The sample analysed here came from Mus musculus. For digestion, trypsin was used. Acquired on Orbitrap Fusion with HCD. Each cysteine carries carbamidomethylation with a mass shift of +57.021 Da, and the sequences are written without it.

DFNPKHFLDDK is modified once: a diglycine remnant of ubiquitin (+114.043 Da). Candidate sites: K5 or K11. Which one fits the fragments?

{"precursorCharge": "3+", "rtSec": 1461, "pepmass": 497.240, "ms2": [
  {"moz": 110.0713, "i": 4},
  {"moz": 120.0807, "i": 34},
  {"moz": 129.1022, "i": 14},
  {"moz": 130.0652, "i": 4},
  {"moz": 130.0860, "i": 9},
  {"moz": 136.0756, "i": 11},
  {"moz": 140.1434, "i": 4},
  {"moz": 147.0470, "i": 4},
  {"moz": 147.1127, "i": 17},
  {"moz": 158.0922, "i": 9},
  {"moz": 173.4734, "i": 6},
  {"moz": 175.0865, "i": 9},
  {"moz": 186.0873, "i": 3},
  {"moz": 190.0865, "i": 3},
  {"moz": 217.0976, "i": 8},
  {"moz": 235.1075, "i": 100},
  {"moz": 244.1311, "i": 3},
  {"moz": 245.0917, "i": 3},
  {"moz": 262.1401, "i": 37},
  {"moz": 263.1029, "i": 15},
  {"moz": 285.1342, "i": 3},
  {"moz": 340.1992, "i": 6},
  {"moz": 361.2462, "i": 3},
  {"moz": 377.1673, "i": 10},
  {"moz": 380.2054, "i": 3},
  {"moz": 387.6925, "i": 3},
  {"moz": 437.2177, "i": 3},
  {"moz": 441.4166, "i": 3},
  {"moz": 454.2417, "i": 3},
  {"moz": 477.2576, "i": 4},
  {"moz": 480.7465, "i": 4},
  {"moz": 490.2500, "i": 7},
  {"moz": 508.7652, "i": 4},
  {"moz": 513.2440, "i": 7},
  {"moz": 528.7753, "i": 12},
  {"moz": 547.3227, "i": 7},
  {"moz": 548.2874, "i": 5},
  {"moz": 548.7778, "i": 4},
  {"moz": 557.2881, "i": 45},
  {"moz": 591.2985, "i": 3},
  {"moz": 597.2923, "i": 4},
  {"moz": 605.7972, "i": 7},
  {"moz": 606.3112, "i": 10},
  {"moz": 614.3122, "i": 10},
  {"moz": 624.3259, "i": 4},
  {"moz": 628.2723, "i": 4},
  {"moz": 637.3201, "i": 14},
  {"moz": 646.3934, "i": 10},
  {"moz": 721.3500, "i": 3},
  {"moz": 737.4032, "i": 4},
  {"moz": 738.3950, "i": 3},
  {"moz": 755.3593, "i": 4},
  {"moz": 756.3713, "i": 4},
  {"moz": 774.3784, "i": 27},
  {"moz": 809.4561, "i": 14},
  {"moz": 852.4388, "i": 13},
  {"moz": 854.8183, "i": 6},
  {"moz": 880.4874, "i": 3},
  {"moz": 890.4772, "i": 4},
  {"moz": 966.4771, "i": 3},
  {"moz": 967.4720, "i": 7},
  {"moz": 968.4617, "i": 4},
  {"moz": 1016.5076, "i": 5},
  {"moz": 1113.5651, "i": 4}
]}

The modification is placed on K5, which gives DFNPK[GG]HFLDDK. The observation of y1+ at 147.1127, y2+ at 262.1401 and y6+ at 774.3784 is consistent with K5 and inconsistent with K11.

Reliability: confident
Annotation: 147.1127 (y1+), 262.1401 (y2+), 377.1673 (y3+), 490.2500 (y4+), 637.3201 (y5+), 774.3784 (y6+), 387.6925 (y6++), 1016.5076 (y7+), 508.7652 (y7++), 614.3122 (y9++), 263.1029 (b2+), 1113.5651 (b8+), 129.1022 (y1-H2O+), 130.0860 (y1-NH3+), 244.1311 (y2-H2O+), 756.3713 (y6-H2O+), 548.2874 (y8-H2O++), 548.7778 (y8-NH3++), 245.0917 (b2-H2O+), 235.1075 (a2+), 285.1342 (int(HF)), 340.1992 (int(PK[GG])), 380.2054 (int(K[GG]H)), 454.2417 (int(NPK[GG])), 477.2576 (int(PK[GG]H)), 513.2440 (int(HFLD)), 591.2985 (int(NPK[GG]H)), 624.3259 (int(PK[GG]HF)), 852.4388 (int(PK[GG]HFLD)), 110.0713 (imm. H), 120.0807 (imm. F)